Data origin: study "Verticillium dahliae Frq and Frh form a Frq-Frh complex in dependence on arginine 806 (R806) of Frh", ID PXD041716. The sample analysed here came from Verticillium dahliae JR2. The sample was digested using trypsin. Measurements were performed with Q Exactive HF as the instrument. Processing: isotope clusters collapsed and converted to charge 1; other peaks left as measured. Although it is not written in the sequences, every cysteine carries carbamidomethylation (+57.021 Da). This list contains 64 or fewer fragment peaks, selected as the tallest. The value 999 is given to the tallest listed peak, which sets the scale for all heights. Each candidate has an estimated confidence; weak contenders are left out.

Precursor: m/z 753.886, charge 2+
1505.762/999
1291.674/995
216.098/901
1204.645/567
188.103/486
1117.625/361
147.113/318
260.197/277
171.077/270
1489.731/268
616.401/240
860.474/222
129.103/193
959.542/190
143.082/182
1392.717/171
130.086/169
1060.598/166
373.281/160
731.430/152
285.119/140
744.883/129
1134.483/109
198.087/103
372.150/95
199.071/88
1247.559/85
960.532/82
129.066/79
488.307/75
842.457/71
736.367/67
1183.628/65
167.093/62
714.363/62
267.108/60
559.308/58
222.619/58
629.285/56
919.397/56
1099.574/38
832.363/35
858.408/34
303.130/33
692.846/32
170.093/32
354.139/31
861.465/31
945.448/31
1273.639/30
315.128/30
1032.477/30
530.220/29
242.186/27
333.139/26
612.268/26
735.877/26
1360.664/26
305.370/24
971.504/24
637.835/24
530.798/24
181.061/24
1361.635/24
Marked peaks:
y1 +K: 147.113
y2 +L: 260.197
y3 +I: 373.281
y4 +D: 488.307
y5 +K: 616.401
y6 +D: 731.430
y7 +E: 860.474
y8 +V: 959.542
y9 +T: 1060.598
y9²⁺: 530.798
y10²⁺ +G: 559.308
y11 +S: 1204.645
y12 +S: 1291.674
y13 +T: 1392.717
b2 +NT: 216.098
b3 +S: 303.130
b11: 1134.483
b13 +IL: 1360.664
y1-H2O: 129.103
y1-NH3: 130.086
y2-H2O: 242.186
y7-H2O: 842.457
y12-NH3²⁺: 637.835
b2-H2O: 198.087
b2-NH3: 199.071
b3-H2O: 285.119
b4-H2O: 372.150
b6-H2O: 530.220
b7-H2O: 629.285
a2: 188.103
precursor-H2O²⁺: 744.883
internal-TSSG: 333.139
Leading candidate: NTSSGTVEDKDILK, 0.99
PTMs: none; Calculated monoisotopic mass: 1505.7573 Da; Share of listed intensity explained: 66%; From protein: DUF6699 domain-containing protein (BJF96_g31, A0A2J8EHD7); Organism: Verticillium dahliae; Order not fixed by the main ion series: none